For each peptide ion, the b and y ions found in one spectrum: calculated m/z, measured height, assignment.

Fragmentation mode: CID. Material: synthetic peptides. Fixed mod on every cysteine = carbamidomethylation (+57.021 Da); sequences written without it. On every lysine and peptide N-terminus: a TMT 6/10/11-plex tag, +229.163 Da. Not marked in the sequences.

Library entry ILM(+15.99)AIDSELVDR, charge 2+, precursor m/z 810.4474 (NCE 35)
1445.7759 [250] b11
1277.6406 [125] y11
1118.5964 [125] b8
1017.5211 [125] y9
902.5219 [500] b6
787.4949 [125] b5
718.3730 [999] y6
502.2984 [250] y4
456.3383 [250] b2
343.2543 [250] b1

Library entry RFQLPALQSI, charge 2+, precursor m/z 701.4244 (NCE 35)
1183.7148 [80] b8
1055.6564 [290] b7
942.5723 [140] b6
871.5352 [20] b5
774.4824 [330] b4
741.4505 [40] y7
661.3983 [110] b3
635.8771 [549] b9++
628.3665 [210] y6
592.3611 [999] b8++
533.3397 [10] b2
528.3318 [230] b7++
471.7898 [160] b6++
460.2766 [10] y4
436.2712 [50] b5++
386.2713 [30] b1
347.1925 [20] y3

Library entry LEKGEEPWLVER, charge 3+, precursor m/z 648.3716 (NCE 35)
1144.6614 [75] b6
1114.5527 [75] y9
1057.5312 [21] y8
1015.6188 [32] b5
928.4887 [140] y7
886.5762 [75] b4
884.9979 [516] b11++
829.5547 [11] b3
820.4766 [290] b10++
800.9302 [398] y11++
799.4461 [634] y6
770.9424 [913] b9++
736.4089 [204] y10++
714.4004 [580] b8++
702.3933 [43] y5
621.3607 [140] b7++
572.8344 [999] b6++
557.7800 [11] y9++
516.3140 [54] y4
508.3130 [494] b5++
472.2969 [118] b2
443.7917 [86] b4++
415.2810 [86] b3++
403.2299 [32] y3
400.2267 [11] y6++
343.2543 [64] b1
304.1616 [21] y2

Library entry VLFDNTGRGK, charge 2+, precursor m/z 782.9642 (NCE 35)
1236.6898 [270] y9
1189.6527 [30] b9
1132.6312 [70] b8
1123.6057 [210] y8
976.5301 [150] b7
919.5087 [30] b6
861.5104 [789] y6
818.4610 [50] b5
747.4675 [70] y5
704.4180 [999] b4
646.4198 [50] y4
618.8485 [50] y9++
595.3300 [40] b9++
589.3911 [100] b3
566.8193 [40] b8++
562.3065 [30] y8++
442.3227 [160] b2
433.2972 [100] y2
431.2588 [280] y6++
376.2757 [50] y1
329.2386 [190] b1